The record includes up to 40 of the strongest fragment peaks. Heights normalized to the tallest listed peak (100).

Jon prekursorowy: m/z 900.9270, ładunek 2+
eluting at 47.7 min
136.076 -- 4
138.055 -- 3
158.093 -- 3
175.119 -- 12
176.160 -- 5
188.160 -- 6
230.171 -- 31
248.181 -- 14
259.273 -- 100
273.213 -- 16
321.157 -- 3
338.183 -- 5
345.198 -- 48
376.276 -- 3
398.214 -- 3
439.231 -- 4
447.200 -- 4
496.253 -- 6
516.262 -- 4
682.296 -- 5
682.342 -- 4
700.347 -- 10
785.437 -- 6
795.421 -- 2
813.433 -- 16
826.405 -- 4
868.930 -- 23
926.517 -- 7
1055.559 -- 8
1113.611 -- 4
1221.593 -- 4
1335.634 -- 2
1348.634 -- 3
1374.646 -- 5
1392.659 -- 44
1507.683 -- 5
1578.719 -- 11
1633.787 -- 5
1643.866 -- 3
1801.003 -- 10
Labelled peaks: y1 +R (175.119), y2 +Y (338.183), y3 +T (439.231), b1 +(tmt)-N(deam) (345.198), b4 +GGG (516.262), b6 +PS (700.347), b7 +L (813.433), b8 +I (926.517), b9 +E (1055.559), y1-NH3 (158.093), y2-NH3 (321.157), y5-CH4SO (682.296), y10-CH4SO (1221.593), y12-CH4SO (1335.634), y13-CH4SO (1392.659), b6-H2O (682.342), b7-H2O (795.421), a7 (785.437), prec-CH4SO++ (868.930), imm. Y (136.076), intact tag (230.171)
Sequences that fit: {"(tmt)-N(deam)GGGPSLIEC(cam)M(ox)TYR": "very high"}
Mods: a TMT 6/10/11-plex tag on the N-terminus, deamidation on N1, carbamidomethylation on C10 and oxidation on M11
Formula: C72[13C]4H122N19[15N]O26S2
Calculated mass: 1799.8385 Da
Error: +0.5 ppm
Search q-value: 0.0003
Source protein: Acetoin:2,6-dichlorophenolindophenol oxidoreductase subunit alpha (acoA, O31404)
Location: 234-247
Organism: Bacillus subtilis

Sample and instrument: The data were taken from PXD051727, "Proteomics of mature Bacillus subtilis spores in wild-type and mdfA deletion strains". The specimen is from Bacillus subtilis PY79. Recorded for this sample: strain: PY79; material: mature spores; extract: high pH reversed-phase peptide fraction; fraction: 2. Proteins were cut into peptides with trypsin. Which instrument? Orbitrap Fusion.